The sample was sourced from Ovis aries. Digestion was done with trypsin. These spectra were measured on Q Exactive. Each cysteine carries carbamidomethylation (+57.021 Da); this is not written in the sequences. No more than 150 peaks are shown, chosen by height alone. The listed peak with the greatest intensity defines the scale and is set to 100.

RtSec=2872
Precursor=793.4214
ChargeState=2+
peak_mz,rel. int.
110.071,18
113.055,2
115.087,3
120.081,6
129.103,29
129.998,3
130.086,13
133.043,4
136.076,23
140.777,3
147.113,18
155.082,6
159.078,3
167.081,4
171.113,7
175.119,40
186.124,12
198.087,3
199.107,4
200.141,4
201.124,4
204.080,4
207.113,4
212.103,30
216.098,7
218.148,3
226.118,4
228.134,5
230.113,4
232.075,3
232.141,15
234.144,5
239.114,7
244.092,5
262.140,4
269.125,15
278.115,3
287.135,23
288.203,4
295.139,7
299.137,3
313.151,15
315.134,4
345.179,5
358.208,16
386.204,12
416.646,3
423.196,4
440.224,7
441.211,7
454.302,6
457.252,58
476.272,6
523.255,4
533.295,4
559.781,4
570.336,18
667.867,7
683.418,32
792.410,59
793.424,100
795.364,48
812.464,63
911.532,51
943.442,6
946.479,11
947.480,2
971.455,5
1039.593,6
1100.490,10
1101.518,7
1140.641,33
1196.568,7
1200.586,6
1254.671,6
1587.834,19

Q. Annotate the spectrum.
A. Y immonium = 136.08 | y1 = 175.12 | NT-18 internal = 198.09 | QV-28 internal = 200.14 | a2 = 207.11 | PN internal = 212.10 | NT internal = 216.10 | PQ internal = 226.12 | QV internal = 228.13 | TQ internal = 230.11 | y2 = 232.14 | PNT-18 internal = 295.14 | PNT internal = 313.15 | y4-17 = 440.22 | PNTQ internal = 441.21 | y4 = 457.25 | y5 = 570.34 | y6 = 683.42 | precursor^2+ = 793.42 | y7 = 812.46 | y8 = 911.53 | y9 = 1039.59 | y10 = 1140.64 | y11 = 1254.67

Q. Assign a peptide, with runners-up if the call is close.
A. YAPNTQVEILPQGR, very high, 99%
Looks chimeric with: ATNVVMNYSEIESK, 2+, precursor 792.88. Ions: y1 = 147.11 | y2 = 234.14 | b3 = 287.14 | b4 = 386.20 | y4 = 476.27 | y9 = 1100.49